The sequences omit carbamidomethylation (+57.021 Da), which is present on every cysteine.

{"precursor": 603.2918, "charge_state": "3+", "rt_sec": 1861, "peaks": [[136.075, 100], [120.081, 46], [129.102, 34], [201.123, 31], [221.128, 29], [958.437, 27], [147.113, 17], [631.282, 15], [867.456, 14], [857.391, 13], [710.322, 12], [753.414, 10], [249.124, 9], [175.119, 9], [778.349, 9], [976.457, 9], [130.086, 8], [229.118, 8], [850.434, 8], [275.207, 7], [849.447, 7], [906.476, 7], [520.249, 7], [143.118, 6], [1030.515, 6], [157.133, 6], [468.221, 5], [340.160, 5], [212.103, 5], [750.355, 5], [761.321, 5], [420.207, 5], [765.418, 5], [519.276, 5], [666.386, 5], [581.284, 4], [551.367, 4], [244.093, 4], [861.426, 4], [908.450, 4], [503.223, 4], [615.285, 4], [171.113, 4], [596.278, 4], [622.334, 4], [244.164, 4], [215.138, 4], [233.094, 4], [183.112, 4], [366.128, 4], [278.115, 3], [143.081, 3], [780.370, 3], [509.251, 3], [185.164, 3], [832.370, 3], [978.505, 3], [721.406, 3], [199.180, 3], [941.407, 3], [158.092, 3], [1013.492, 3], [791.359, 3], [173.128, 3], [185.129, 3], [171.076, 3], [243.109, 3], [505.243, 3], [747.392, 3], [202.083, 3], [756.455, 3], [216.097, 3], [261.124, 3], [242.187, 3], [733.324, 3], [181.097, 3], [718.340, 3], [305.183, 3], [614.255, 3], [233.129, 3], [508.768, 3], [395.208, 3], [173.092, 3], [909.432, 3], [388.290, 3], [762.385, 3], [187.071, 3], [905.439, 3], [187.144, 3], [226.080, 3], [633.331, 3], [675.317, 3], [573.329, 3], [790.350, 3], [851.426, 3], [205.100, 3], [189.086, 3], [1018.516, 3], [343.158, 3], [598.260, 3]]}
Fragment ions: 136.075: immonium Y | 120.081: immonium F | 129.102: y1-H2O | 147.113: y1 | 631.282: b5 | 867.456: y7 | 753.414: y6 | 778.349: b6 | 130.086: y1-NH3 | 850.434: y7-NH3 | 275.207: y2 | 849.447: y7-H2O | 1030.515: y8 | 468.221: internal PNQQ | 340.160: internal PNQ | 212.103: internal PN | 750.355: a6 | 761.321: b6-NH3 | 666.386: y5 | 503.223: b4 | 615.285: internal PNQQF | 366.128: internal SDY | 278.115: internal YN | 941.407: b7 | 1013.492: y8-NH3 | 243.109: b2-H2O | 202.083: internal NS | 261.124: b2 | 242.187: internal LK | 614.255: b5-NH3 | 233.129: a2 | 388.290: y3
Ranking:
#1 YPNQQFYNSDYLKK (prob. 99%)
Modifications: none
Molecular formula: C84H118N20O25
Calculated monoisotopic mass: 1806.8577 Da
Mass error: -2.3 ppm
Explained intensity: 50%
Bond coverage: 10 of 13
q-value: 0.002
Observed mass: 1806.854 Da
Order taken from the database: Y1-P2, N3-Q4, D10-Y11

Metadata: Protein digestion was performed with trypsin. The measurements used Q Exactive HF as the mass spectrometer and HCD for fragmentation.